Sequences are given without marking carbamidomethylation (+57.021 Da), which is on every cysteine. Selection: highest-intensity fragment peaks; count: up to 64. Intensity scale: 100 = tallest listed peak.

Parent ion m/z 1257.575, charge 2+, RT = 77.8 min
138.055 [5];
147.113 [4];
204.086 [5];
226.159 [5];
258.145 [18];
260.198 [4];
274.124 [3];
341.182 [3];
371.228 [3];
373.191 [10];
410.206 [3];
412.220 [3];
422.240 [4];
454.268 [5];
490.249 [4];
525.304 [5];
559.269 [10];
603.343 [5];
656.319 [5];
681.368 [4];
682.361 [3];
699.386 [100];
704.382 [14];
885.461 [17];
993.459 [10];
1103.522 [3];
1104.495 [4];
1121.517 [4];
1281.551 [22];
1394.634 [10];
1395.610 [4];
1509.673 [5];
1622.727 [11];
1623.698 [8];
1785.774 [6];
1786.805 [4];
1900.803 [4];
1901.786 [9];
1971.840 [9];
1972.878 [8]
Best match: SGLLTAADYNNLCQCETLDDIK
Match probability: 99%
Modified residues: only the fixed ones | Elemental formula: C104H168N28O40S2 | Theoretical neutral mass: 2513.1414 Da | Intensity explained: 40% | Bonds covered: 15 of 21 | Organism: Solanum lycopersicum | Measured neutral mass: 2513.135 Da | Residues the ladder does not order: S1-L3, T5-A6, C15-E16
Peak identities: [(147.113, "y1"), (258.145, "b3"), (260.198, "y2"), (274.124, "int LC"), (371.228, "b4"), (454.268, "b5-H2O"), (490.249, "y4"), (525.304, "b6-H2O"), (603.343, "y5"), (704.382, "y6"), (993.459, "y8"), (1104.495, "y9-NH3"), (1121.517, "y9"), (1281.551, "y10"), (1394.634, "y11"), (1622.727, "y13"), (1785.774, "y14"), (1900.803, "y15"), (1971.840, "y16")]

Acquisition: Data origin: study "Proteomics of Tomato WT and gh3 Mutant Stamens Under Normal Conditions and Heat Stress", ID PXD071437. Taxonomy: Solanum lycopersicum. Experimental condition: strain: Micro-Tom; material: stamens from 10 mm floral buds. Protein digestion was performed with trypsin. Mass spectrometer used: Q Exactive.